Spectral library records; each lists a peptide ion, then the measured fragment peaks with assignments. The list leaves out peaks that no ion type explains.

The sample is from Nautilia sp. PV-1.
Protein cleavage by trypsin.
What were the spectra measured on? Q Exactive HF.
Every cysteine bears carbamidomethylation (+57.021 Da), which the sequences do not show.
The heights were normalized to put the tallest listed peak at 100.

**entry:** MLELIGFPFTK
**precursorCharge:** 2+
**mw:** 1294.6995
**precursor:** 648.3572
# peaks
102.055 = 3 immonium E
104.053 = 10 immonium M
120.081 = 6 immonium F
129.102 = 4 y1-H2O
147.112 = 3 y1
199.180 = 3 internal LI-CO
215.139 = 9 internal LE-CO
217.136 = 100 a2
227.174 = 2 internal LI
230.149 = 5 y2-H2O
243.133 = 19 internal LE
245.131 = 46 b2
248.160 = 15 y2
302.148 = 6 internal GFP
338.206 = 4 internal LEL-H2O
346.175 = 10 a3
356.217 = 13 internal LEL
374.173 = 51 b3
395.229 = 8 y3
459.262 = 5 a4
474.269 = 9 y4-H2O
487.258 = 13 b4
492.280 = 83 y4
639.350 = 9 y5
696.369 = 55 y6
809.453 = 32 y7
922.537 = 20 y8
1033.572 = 5 y9-H2O
1051.581 = 21 y9
1164.661 = 5 y10
END
Est. probability: 0.99

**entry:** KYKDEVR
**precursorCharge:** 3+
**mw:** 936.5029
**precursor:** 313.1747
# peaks
136.076 = 43 immonium Y
175.119 = 45 y1
259.633 = 13 y4++
274.187 = 56 y2
292.165 = 12 b2
307.498 = 33 p-NH3+++
315.165 = 11 y5-NH3++
323.679 = 24 y5++
403.228 = 26 y3
405.210 = 32 y6++
518.256 = 100 y4
646.350 = 25 y5
END
Est. probability: 0.99

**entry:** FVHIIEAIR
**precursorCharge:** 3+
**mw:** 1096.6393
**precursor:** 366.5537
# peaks
102.055 = 7 immonium E
110.071 = 36 immonium H
120.081 = 100 immonium F
158.092 = 6 y1-NH3
175.119 = 45 y1
223.155 = 19 internal HI-CO
237.134 = 32 internal VH
251.150 = 10 internal HI
271.175 = 6 y2-NH3
288.202 = 20 y2
350.217 = 10 internal VHI
359.239 = 52 y3
384.202 = 90 b3
426.258 = 7 y7++
470.269 = 20 y4-H2O
488.281 = 55 y4
497.285 = 20 b4
601.365 = 34 y5
714.448 = 30 y6
END
Est. probability: 0.99

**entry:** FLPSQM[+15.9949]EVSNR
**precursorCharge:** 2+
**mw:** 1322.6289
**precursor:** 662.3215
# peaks
101.071 = 2 immonium Q
120.081 = 24 immonium F
157.097 = 2 internal PS-CO
175.119 = 5 y1
185.092 = 5 internal PS
233.164 = 33 a2
261.159 = 7 b2
295.140 = 5 internal PSQ-H2O
313.150 = 5 internal PSQ
376.193 = 11 y3
440.203 = 4 y7++
475.260 = 9 y4
500.245 = 23 y9-CH4SO++
523.238 = 6 y9-H2O++
523.735 = 7 y9-NH3++
532.244 = 100 y9++
604.304 = 12 y5
687.341 = 7 y6-CH4SO
688.293 = 2 internal PSQM[+15.9949]EV
751.338 = 13 y6
815.396 = 3 y7-CH4SO
879.398 = 6 y7
902.431 = 14 y8-CH4SO
966.429 = 22 y8
999.485 = 31 y9-CH4SO
1063.481 = 32 y9
END
Est. probability: 0.99

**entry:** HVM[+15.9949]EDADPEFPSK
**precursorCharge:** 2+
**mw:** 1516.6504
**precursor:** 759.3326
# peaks
110.071 = 13 immonium H
147.112 = 22 y1
209.139 = 71 a2
234.144 = 15 y2
237.134 = 68 b2
313.185 = 11 y3-H2O
331.197 = 100 y3
478.263 = 37 y4
704.361 = 74 y6
750.301 = 19 b7-CH4SO
814.304 = 64 b7
1040.392 = 21 b9
1217.532 = 13 y11-CH4SO
1281.525 = 15 y11
END
Est. probability: 0.99

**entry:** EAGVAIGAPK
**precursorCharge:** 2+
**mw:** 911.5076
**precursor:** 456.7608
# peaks
129.102 = 79 y1-H2O
130.086 = 13 y1-NH3
147.113 = 25 y1
169.096 = 6 internal AP
173.092 = 28 a2
183.076 = 22 b2-H2O
226.154 = 20 y2-H2O
228.133 = 8 internal AGV
242.149 = 7 internal AIG
244.165 = 100 y2
258.108 = 5 b3
315.201 = 8 y3
339.165 = 30 b4-H2O
372.223 = 38 y4
410.202 = 12 b5-H2O
485.307 = 31 y5
556.344 = 82 y6
712.434 = 24 y8
END
Est. probability: 0.99